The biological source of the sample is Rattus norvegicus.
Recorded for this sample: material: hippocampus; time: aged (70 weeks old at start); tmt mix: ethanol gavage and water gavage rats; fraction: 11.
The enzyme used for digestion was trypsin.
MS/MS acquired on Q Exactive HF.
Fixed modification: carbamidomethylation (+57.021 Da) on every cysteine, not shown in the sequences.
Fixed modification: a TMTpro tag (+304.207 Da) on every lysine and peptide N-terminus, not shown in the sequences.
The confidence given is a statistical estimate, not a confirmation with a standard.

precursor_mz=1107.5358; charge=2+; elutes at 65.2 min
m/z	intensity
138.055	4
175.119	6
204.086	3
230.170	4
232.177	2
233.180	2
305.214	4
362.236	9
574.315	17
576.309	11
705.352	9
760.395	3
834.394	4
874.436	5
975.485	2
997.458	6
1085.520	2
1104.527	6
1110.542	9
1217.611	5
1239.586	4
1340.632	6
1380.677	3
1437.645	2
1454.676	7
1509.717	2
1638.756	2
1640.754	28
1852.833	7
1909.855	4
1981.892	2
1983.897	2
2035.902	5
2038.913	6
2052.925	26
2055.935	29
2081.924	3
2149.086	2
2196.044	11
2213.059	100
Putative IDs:
#1 GPDWNTELYEEGGSTVR - 99%
Chemical formula: C90[13C]7H145N23[15N]2O34
Precursor error: +0.4 ppm
Matched intensity: 43%
Backbone bonds with an ion: 11 of 16
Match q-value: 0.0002
Protein match: Phosphorylase b kinase regulatory subunit alpha, skeletal muscle isoform (Phka1, Q64649)
Observed mass: 2213.057 Da
Stretches of unproven order: P2-D3, G12-V16
Annotation: 1640.75 y14, 574.32 b3, 576.31 y6, 1110.54 y10, 362.24 b1, 705.35 y7, 1454.68 y13, 1852.83 y16, 175.12 y1, 1104.53 b7, 997.46 y9, 1340.63 y12, 1217.61 b8, 874.44 b5, 1239.59 y11, 305.21 tag ion, 834.39 y8, 760.40 b4, 1380.68 b9, 1509.72 b10, 975.49 b6, 1437.65 y13-NH3, 1638.76 b11